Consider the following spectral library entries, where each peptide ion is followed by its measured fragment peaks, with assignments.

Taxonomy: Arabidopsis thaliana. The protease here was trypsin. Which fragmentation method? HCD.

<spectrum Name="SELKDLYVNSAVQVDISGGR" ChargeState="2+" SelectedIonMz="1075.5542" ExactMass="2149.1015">
<mz_values>129.102 130.010 130.086 136.076 150.143 175.119 189.087 199.108 217.082 226.119 242.186 244.129 330.164 355.162 357.212 376.195 382.173 392.181 458.263 489.277 537.268 555.280 573.291 604.306 686.365 703.367 831.424 859.969 921.721 930.502 1088.563 1202.611 1301.677 1464.745 1577.827 1693.815 1739.586 2099.257 2117.624</mz_values>
<intensity_values>100 5 6 10 6 7 13 7 71 12 32 11 10 9 16 32 7 11 12 94 8 32 36 32 17 14 32 9 10 12 32 50 50 28 15 15 12 12 12</intensity_values>
<ion>"" "" "" "immonium Y" "" "y1" "a2" "" "b2" "" "int. LK" "int. KD" "b3" "" "int. LKD" "y4" "" "int. DLY" "b4" "y5" "" "b5-H2O" "b5" "y6" "b6" "y7" "y8" "" "" "y9" "y11" "y12" "y13" "y14" "y15" "" "" "" ""</ion>
</spectrum>
Conf.: 99%

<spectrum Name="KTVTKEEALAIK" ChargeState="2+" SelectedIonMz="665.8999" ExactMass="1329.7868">
<mz_values>129.102 130.086 147.113 151.087 155.118 157.134 167.118 173.128 183.149 185.129 195.113 201.123 212.139 213.124 230.150 242.186 256.165 260.197 267.181 285.192 293.197 311.208 329.219 330.129 331.234 338.182 385.207 412.256 430.270 444.319 451.271 486.791 501.796 513.798 514.241 515.355 522.308 536.307 551.332 558.361 571.308 592.846 601.852 642.345 644.397 656.896 657.398 669.392 672.354 743.391 755.430 773.440 842.459 856.478 887.484 901.534 958.523 1000.564 1002.581 1053.591 1071.604 1101.650 1184.688 1202.696</mz_values>
<intensity_values>100 33 46 6 4 10 5 16 8 15 6 8 11 4 17 5 5 26 8 7 8 4 6 5 16 13 4 8 4 7 4 4 5 5 4 9 8 4 4 6 6 5 7 7 9 5 6 4 6 10 7 18 5 7 5 11 4 5 17 4 13 10 5 6</intensity_values>
<ion>"y1-H2O" "y1-NH3" "y1" "" "" "int. AL-CO" "" "int. TV-CO" "" "int. AL" "" "int. TV" "b2-H2O" "b2-NH3" "b2" "y2-H2O" "int. ALA" "y2" "" "" "" "b3-H2O" "b3" "int. EEA" "y3" "" "int. EALA" "b4-H2O" "b4" "y4" "y8^2" "" "y9^2" "" "" "y5" "" "b10^2" "y10^2" "b5" "" "b11^2" "y11^2" "" "y6" "precursor-H2O^2" "precursor-H2O^2 M+1" "b6-H2O" "" "" "y7-H2O" "y7" "" "" "b8" "y8" "" "b9" "y9" "b10-H2O" "b10" "y10" "b11" "y11"</ion>
</spectrum>
Conf.: 99%

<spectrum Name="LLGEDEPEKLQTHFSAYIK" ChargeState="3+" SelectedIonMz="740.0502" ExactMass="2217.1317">
<mz_values>110.072 120.081 129.102 130.086 136.076 141.066 147.113 159.076 171.113 187.072 199.108 199.180 217.082 218.150 227.103 227.175 239.114 240.134 245.077 249.159 260.196 284.088 284.196 289.186 300.156 302.097 322.141 355.198 404.213 415.183 423.258 431.141 450.271 468.281 494.298 570.290 581.331 651.824 664.362 668.378 707.327 708.370 728.398 749.848 772.915 776.350 779.372 780.366 781.420 781.921 785.372 836.934 865.453 866.888 878.442 880.424 903.964 948.461 966.505 996.486 1076.544 1077.542 1094.561 1207.653</mz_values>
<intensity_values>14 7 33 20 12 5 26 8 4 15 8 100 4 8 16 25 4 6 16 6 13 5 9 7 5 17 5 15 15 4 7 4 4 5 4 6 14 7 5 5 5 5 13 5 5 6 4 4 19 20 6 8 11 6 7 5 5 5 8 12 5 6 6 9</intensity_values>
<ion>"immonium H" "immonium F" "y1-H2O" "y1-NH3" "immonium Y" "int. SA-H2O" "y1" "int. SA" "int. LG" "int. GE" "int. EP-CO" "a2" "int. ED-CO" "" "int. EP" "b2" "int. TH" "" "int. ED" "" "y2" "int. GED-H2O" "b3" "" "int. LGE" "int. GED" "int. SAY" "int. PEK" "" "int. LGED" "y3" "int. GEDE" "" "int. PEKL" "y4" "" "y5" "" "" "y11^2" "" "" "y6" "" "y13-NH3^2" "" "" "" "y13^2" "y13^2 M+1" "" "y14-H2O^2" "y7" "" "" "" "" "" "y8" "y17^2" "y9-H2O" "y9-NH3" "y9" "y10"</ion>
</spectrum>
Conf.: 99%

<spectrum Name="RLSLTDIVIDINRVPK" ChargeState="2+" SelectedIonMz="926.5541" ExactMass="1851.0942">
<mz_values>110.072 112.087 129.102 130.086 136.075 147.113 157.108 201.123 220.105 225.172 226.155 229.118 237.099 242.150 244.165 256.866 339.166 384.236 455.306 483.309 489.239 571.357 580.631 588.384 598.369 669.353 686.384 709.433 726.462 741.443 746.927 755.440 790.977 791.475 796.470 799.467 804.975 854.002 862.507 898.531 904.546 905.041 909.518 917.557 918.046 919.031 1011.626 1038.629 1053.625 1126.647 1146.644 1153.527 1166.726 1281.750 1374.979</mz_values>
<intensity_values>2 5 3 3 2 3 2 5 2 13 4 3 2 3 13 3 16 6 4 4 3 4 3 3 21 28 100 6 80 12 5 55 4 7 4 14 16 19 72 12 4 6 5 33 67 6 10 12 5 82 4 4 37 5 4</intensity_values>
<ion>"" "immonium R-NH3" "y1-H2O" "y1-NH3" "" "y1" "" "int. LS" "" "" "y2-H2O" "int. DI" "" "" "y2" "" "" "int. INR" "" "" "" "b5" "" "" "" "b6-NH3" "b6" "y6-NH3" "y6" "" "b13-NH3^2" "b13^2" "" "" "" "b7" "b14^2" "" "" "b8" "" "" "" "precursor-H2O^2" "precursor-NH3^2" "" "b9" "" "" "b10" "" "" "y10" "y11" ""</ion>
</spectrum>
Conf.: 99%

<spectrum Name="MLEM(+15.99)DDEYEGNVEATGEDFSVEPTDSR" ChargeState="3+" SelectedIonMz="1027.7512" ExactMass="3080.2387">
<mz_values>120.081 136.076 141.066 158.093 159.077 159.113 172.072 172.115 173.092 175.119 183.077 187.071 187.108 195.076 201.124 217.137 229.119 235.108 244.141 245.077 245.130 259.075 262.151 271.139 283.105 293.115 301.115 302.099 314.133 332.124 350.134 360.095 374.101 374.176 377.179 378.098 400.185 401.168 403.148 456.175 478.229 489.130 557.268 558.258 575.278 590.003 618.173 686.310 687.302 704.320 706.320 803.391 806.407 857.939 880.305 890.422 986.577 1037.495 1043.375 1152.505 1153.530 1271.690 1376.720 3146.074</mz_values>
<intensity_values>10 11 2 3 6 2 2 3 3 8 2 7 2 2 2 16 5 7 2 6 9 7 88 2 6 3 2 11 2 3 2 2 3 3 6 2 2 3 8 2 2 3 3 7 100 2 2 12 3 45 2 14 2 2 6 21 2 3 3 6 2 2 2 3</intensity_values>
<ion>"immonium F" "immonium Y" "int. TG-H2O" "y1-NH3" "int. TG" "int. SV-CO" "int. GN" "" "int. AT" "y1" "" "int. EG" "int. SV" "" "int. VE-CO" "a2" "int. VE" "int. FS" "y2-H2O" "int. DE" "b2" "" "y2" "int. GNV" "int. EGN-H2O" "int. EY" "int. EGN" "int. GED" "int. PTD" "int. YEG-H2O" "int. YEG" "" "" "b3" "y3" "int. M(+15.99)DD" "int. EGNV" "int. PTDS" "int. TGED" "" "y4" "" "y5-H2O" "y5-NH3" "y5" "" "" "y6-H2O" "y6-NH3" "y6" "" "y7" "" "" "b7" "y8" "" "y9" "b8" "y10" "" "" "" ""</ion>
</spectrum>
Conf.: 99%